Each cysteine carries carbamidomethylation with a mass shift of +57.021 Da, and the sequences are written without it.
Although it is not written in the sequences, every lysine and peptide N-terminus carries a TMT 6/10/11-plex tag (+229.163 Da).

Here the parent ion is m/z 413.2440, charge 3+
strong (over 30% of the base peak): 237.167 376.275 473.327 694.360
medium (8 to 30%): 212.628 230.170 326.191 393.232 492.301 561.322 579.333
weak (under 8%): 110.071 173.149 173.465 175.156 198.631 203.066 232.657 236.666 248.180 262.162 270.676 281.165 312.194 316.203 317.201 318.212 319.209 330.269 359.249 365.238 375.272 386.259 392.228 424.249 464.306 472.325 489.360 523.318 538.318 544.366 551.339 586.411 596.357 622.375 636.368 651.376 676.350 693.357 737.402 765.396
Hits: {"YVSDAPK": "99%"}
Calculated monoisotopic mass: 1236.7120 Da; Backbone bonds with an ion: 6 of 6; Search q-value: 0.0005; Protein: Large ribosomal subunit protein uL18 (HT_0063640, G0SEG2); Taxon: Chaetomium thermophilum; Observed mass: 1236.710 Da; Order not shown by the fragments: none
Fragment assignments: 203.066 is internal SD; 230.170 is tag ion; 237.167 is y2++; 359.249 is y1-NH3; 365.238 is a1; 376.275 is y1; 393.232 is b1; 464.306 is a2; 473.327 is y2; 492.301 is b2; 544.366 is y3; 551.339 is a3; 561.322 is b3-H2O; 579.333 is b3; 676.350 is b4-H2O; 694.360 is b4; 737.402 is a5; 765.396 is b5

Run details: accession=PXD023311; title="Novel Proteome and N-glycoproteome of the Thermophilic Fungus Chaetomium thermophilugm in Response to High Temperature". The sample comes from Thermochaetoides thermophila. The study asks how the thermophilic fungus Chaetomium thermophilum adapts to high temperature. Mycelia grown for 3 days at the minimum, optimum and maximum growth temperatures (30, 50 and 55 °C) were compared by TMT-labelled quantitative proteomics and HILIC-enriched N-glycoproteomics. Sample details: strain: CGMCC 3.17990; material: mycelium; medium: CCM medium; time: 3 days growth; temperature: 30, 50 and 55 °C mixed in one TMT set; fraction: 18. Cleaved with trypsin. Instrument = Q Exactive Plus; fragmentation = HCD.